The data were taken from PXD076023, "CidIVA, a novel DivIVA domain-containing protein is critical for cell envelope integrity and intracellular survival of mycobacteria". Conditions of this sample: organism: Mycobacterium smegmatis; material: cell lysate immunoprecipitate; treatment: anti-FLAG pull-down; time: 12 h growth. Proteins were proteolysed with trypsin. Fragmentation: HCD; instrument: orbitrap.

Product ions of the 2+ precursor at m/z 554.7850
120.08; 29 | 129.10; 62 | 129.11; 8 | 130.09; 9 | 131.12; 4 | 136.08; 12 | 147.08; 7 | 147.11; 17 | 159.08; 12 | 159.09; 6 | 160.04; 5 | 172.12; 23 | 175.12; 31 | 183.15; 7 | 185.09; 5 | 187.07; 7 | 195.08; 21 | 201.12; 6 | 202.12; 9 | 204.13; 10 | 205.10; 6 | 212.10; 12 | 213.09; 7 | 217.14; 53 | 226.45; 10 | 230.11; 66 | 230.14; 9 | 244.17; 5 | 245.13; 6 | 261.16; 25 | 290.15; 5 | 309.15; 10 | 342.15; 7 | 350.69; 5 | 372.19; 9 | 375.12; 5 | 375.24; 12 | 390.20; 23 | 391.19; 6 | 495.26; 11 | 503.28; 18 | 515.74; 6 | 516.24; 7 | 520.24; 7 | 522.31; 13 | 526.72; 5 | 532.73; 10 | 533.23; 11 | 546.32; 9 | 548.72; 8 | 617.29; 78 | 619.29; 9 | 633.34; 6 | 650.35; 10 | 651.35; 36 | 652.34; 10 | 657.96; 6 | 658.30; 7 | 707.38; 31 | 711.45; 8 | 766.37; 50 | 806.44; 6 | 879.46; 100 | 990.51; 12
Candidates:
1. TQLDEFSLR	0.99
Chemical formula: C48H77N13O17
Theoretical neutral mass: 1107.5560 Da
Explained intensity: 37%
Bonds covered: 6 of 8
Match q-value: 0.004
Precursor neutral mass: 1107.555 Da
Identified fragments:
120.08  immonium F
129.11  immonium R
175.12  y1
202.12  a2
212.10  b2-H2O
213.09  b2-NH3
230.11  b2
375.24  y3
495.26  y8-H2O 2+
522.31  y4
633.34  y5-H2O
651.35  y5
766.37  y6
879.46  y7